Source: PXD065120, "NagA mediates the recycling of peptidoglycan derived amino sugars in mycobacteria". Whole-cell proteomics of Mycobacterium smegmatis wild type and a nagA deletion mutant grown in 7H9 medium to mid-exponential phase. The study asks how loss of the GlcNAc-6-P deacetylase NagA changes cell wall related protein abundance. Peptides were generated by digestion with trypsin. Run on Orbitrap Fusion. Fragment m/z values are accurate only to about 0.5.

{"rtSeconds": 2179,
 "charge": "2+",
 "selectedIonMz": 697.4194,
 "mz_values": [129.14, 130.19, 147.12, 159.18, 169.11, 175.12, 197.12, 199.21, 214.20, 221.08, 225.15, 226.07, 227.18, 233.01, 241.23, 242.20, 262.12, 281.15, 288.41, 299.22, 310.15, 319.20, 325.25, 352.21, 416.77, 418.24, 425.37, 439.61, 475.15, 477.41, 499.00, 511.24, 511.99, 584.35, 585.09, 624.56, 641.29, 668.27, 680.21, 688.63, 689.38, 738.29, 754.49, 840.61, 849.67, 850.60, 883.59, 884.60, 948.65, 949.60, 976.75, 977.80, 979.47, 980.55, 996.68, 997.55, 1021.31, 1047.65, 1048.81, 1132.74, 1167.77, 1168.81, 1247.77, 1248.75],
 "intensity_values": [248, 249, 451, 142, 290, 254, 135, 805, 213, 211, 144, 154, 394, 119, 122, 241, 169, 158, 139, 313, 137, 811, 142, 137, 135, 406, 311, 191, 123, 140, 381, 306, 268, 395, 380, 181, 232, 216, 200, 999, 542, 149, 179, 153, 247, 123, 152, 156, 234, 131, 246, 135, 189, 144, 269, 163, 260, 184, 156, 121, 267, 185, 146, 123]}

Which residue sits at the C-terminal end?
Lysine, K.

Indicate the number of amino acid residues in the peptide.
A total of 12 residues.

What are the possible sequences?
LIFHRPIVVGDK
Confidence in the match: 0.99
Not ruled out: none in contention

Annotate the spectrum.
147.12,y1 +K
262.12,y2 +D
319.20,y3 +G
418.24,y4 +V
883.59,y8
1167.77,y10 +FH
584.35,y10++
227.18,b2 +LI
511.24,b4 +FH
976.75,b8
1132.74,b10 +VG
1247.77,b11 +D
624.56,b11++
129.14,y1-H2O
199.21,a2
948.65,a8
1047.65,a9
688.63,precursor-H2O++
689.38,precursor-NH3++
977.80,b8 M+1
1168.81,y10 M+1
1248.75,b11 M+1

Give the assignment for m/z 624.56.
m/z 624.56, ion b11++, the first 11 residues (LIFHRPIVVGD), charge 2+.

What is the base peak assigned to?
The peak at m/z 688.63 is the ion precursor-H2O++, which here means the whole peptide after loss of water.

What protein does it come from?
UPF0336 protein MSMEG_0948 (MSMEG_0948, A0QR13), residues 91 to 102.

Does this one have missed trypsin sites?
The peptide contains none.